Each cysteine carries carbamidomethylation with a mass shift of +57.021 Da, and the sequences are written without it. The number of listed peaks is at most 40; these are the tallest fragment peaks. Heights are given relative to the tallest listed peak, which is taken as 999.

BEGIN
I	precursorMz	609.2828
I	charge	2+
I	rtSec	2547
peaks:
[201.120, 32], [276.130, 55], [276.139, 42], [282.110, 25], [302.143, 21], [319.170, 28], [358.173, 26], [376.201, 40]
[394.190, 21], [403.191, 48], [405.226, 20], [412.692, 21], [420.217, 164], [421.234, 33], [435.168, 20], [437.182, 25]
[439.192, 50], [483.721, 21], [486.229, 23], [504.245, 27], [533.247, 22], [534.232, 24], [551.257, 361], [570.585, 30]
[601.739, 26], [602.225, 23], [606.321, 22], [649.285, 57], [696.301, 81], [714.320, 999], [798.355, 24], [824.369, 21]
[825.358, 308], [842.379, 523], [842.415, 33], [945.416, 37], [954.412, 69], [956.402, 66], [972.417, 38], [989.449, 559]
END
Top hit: EVFQYMTGSR, near certain
Modified residues: none
Elemental formula: C53H80N14O17S
Calculated monoisotopic mass: 1216.5547 Da
Explained intensity: 88%
Bonds covered: 7 of 9
Source protein: Uncharacterized protein (A0A8C9XQK7)
Residues: 365-374
Measured neutral mass: 1216.551 Da
Order taken from the database: E1-V2, S9-R10
Ion assignments:
- a2, 201.120
- y5++, 276.130
- y3-NH3, 302.143
- y3, 319.170
- b3-H2O, 358.173
- y4-NH3, 403.191
- y7-H2O++, 412.692
- y4, 420.217
- internal FQY, 439.192
- b4-H2O, 486.229
- b4, 504.245
- y5-H2O, 533.247
- y5-NH3, 534.232
- y5, 551.257
- b5-H2O, 649.285
- y6-H2O, 696.301
- y6, 714.320
- b6, 798.355
- y7-H2O, 824.369
- y7-NH3, 825.358
- y7, 842.379
- b8, 956.402
- y8-NH3, 972.417
- y8, 989.449

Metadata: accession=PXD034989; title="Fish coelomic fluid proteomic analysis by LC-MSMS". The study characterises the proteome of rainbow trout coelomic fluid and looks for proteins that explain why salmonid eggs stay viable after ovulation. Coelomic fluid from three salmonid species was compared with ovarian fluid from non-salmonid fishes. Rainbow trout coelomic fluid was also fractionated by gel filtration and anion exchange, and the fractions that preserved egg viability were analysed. Digested with trypsin. Spectra from timsTOF Pro.